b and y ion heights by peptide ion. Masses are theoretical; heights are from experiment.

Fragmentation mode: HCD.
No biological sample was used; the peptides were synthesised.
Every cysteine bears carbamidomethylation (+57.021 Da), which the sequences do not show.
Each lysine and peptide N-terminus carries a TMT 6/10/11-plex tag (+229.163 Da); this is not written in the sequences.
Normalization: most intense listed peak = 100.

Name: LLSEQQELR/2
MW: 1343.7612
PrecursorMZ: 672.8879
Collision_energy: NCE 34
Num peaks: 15
175.119 63 y1
288.203 100 y2
343.254 67 b1
417.246 4 y3
456.338 36 b2
543.370 15 b3
545.304 4 y4
672.413 43 b4
800.472 15 b5
802.405 4 y6
889.437 17 y7
928.530 11 b6
1002.521 27 y8
1057.573 28 b7
1170.657 8 b8

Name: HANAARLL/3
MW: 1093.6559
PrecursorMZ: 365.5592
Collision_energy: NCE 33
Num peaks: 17
132.102 5 y1
184.118 46 b1++
219.637 4 b2++
245.186 3 y2
276.658 30 b3++
312.177 13 b4++
347.695 1 b5++
367.229 100 b1
401.287 11 y3
425.746 2 b6++
438.266 20 b2
472.324 27 y4
543.361 33 y5
552.309 5 b3
623.346 3 b4
657.404 23 y6
728.441 4 y7

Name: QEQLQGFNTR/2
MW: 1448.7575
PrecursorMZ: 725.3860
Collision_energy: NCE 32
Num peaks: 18
175.119 72 y1
276.167 23 y2
358.229 100 b1
390.210 17 y3
487.271 93 b2
537.278 9 y4
594.299 51 y5
615.330 97 b3
722.358 46 y6
728.414 76 b4
835.442 43 y7
856.473 98 b5
913.494 58 b6
963.501 83 y8
1060.562 49 b7
1092.543 100 y9
1174.605 36 b8
1275.653 36 b9

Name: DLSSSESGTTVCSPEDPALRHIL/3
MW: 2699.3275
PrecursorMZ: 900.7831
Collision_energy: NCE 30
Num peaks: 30
132.102 4 y1
245.186 4 y2
345.197 30 b1
382.245 4 y3
410.264 25 y7++
458.281 14 b2
538.346 7 y4
545.313 13 b3
580.825 19 y10++
624.341 7 y11++
632.345 16 b4
651.430 5 y5
704.356 4 y12++
719.377 13 b5
722.467 3 y6
753.890 4 y13++
819.520 100 y7
848.420 36 b6
883.449 4 y16++
934.547 9 y8
935.452 21 b7
992.473 17 b8
1063.589 5 y9
1093.521 13 b9
1160.642 38 y10
1194.569 13 b10
1247.674 19 y11
1293.637 8 b11
1407.705 15 y12
1540.700 4 b13

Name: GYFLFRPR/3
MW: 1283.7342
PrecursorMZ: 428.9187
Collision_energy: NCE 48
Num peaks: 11
175.119 48 y1
272.172 42 y2
287.192 100 b1
344.716 1 y5++
418.250 4 y6++
450.255 72 b2
499.782 1 y7++
575.341 2 y4
597.323 14 b3
688.425 1 y5
710.407 1 b4

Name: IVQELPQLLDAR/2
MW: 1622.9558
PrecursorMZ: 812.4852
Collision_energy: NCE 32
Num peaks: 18
175.119 12 y1
246.156 100 y2
343.254 55 b1
361.183 5 y3
442.323 22 b2
474.267 2 y4
570.381 11 b3
587.351 2 y5
699.424 30 b4
925.547 12 y8
1037.619 7 b7
1054.589 8 y9
1150.703 5 b8
1182.648 13 y10
1263.787 3 b9
1281.716 25 y11
1378.814 23 b10
1449.851 2 b11

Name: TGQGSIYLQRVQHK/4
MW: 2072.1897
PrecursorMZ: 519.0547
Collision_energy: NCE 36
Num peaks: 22
257.171 3 y2++
331.218 3 b1
376.276 24 y1
379.907 1 y7+++
388.239 8 b2
434.261 6 y8+++
448.785 6 y5++
512.814 33 y6++
516.298 13 b3
569.356 60 y7++
573.319 26 b4
641.393 3 y3
650.888 100 y8++
660.351 43 b5
667.375 6 b10++
707.430 21 y9++
740.462 3 y4
750.946 4 y10++
773.435 19 b6
779.457 4 y11++
780.938 2 b12++
936.499 3 b7

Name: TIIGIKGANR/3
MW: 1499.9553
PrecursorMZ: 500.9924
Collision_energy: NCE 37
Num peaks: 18
175.119 67 y1
331.218 40 b1
387.743 13 y5++
417.220 20 y4
444.302 73 b2
472.796 33 y7++
529.338 33 y8++
542.878 53 b6++
557.386 33 b3
571.389 53 b7++
585.880 60 y9++
606.908 33 b8++
614.407 67 b4
663.929 100 b9++
727.492 20 b5
774.478 7 y5
944.584 40 y7
1057.668 20 y8